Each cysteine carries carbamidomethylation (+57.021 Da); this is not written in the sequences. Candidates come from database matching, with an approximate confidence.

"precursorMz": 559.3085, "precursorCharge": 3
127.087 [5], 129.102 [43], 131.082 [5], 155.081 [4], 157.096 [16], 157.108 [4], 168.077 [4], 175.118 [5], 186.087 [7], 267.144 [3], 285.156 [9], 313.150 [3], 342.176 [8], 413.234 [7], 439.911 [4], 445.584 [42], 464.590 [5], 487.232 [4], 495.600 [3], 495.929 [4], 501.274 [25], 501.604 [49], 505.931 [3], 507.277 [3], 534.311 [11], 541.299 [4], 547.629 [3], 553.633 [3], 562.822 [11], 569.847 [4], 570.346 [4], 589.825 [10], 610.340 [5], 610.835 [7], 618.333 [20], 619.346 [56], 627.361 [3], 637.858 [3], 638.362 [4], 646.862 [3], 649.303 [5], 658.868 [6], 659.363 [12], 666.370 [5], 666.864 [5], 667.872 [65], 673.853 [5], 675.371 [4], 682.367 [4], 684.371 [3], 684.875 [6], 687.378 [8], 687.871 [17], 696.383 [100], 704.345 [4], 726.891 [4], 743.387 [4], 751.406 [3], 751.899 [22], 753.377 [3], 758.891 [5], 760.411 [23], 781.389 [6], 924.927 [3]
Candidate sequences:
  GVQGPP(ox)GPAGKP(ox)GRRGR (unlikely, 35%)
  none of these (likely, 65%)
Neutral mass: 1674.904 Da
Fragment ions:
175.118 → y1 +R
534.311 → y10^2
562.822 → y11^2 +G
619.346 → y12^2 +P(ox)
667.872 → y13^2 +P
696.383 → y14^2 +G
464.590 → y14^3
760.411 → y15^2 +Q
507.277 → y15^3
157.096 → b2 +GV
285.156 → b3 +Q
342.176 → b4 +G
751.406 → b16^2
157.108 → y1-18
610.835 → y12-17^2
659.363 → y13-17^2
687.871 → y14-17^2
751.899 → y15-17^2
267.144 → b3-18
129.102 → a2
553.633 → precursor-17^3
127.087 → internal GP-28
155.081 → internal GP
186.087 → internal QG

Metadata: Taxonomy: Homo sapiens. Conditions of this sample: material: healthy skin; clinical group: healthy volunteer. Digestion was done with trypsin. Note that the data were acquired on Q Exactive with HCD fragmentation.